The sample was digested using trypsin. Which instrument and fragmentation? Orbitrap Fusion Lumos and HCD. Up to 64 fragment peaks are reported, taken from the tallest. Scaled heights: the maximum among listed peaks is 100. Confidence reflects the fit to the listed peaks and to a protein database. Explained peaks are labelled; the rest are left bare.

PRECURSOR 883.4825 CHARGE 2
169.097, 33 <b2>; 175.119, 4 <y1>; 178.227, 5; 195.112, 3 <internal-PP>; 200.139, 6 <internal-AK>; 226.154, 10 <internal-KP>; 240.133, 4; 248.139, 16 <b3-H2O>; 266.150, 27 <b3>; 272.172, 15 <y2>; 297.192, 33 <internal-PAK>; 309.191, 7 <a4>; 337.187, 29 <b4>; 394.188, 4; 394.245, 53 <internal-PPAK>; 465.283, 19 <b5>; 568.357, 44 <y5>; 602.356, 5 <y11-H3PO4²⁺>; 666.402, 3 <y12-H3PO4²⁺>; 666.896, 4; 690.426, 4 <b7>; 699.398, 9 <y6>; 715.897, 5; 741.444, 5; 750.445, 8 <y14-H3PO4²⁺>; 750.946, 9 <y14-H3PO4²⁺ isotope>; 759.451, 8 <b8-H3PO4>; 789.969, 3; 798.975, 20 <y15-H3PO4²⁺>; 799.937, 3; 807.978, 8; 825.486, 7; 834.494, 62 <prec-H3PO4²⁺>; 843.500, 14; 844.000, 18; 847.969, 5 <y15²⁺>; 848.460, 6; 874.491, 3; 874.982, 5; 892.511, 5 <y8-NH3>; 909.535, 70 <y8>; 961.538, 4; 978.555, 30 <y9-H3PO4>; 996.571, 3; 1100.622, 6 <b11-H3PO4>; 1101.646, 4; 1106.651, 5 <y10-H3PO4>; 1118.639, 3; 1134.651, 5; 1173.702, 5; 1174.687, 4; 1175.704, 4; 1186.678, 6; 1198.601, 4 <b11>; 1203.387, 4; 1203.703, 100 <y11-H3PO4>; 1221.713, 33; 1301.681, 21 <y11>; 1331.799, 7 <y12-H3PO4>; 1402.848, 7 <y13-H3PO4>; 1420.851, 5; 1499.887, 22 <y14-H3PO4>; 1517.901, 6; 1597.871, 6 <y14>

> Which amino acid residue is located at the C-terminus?
R (arginine).

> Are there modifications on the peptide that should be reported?
Yes: phosphorylation on S8.

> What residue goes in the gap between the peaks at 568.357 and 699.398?
The step is 131.041; methionine (M) has residue mass 131.040 and matches it.

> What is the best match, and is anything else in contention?
APPAKPKS(+79.97)PLMPAKPR
Certainty: 0.99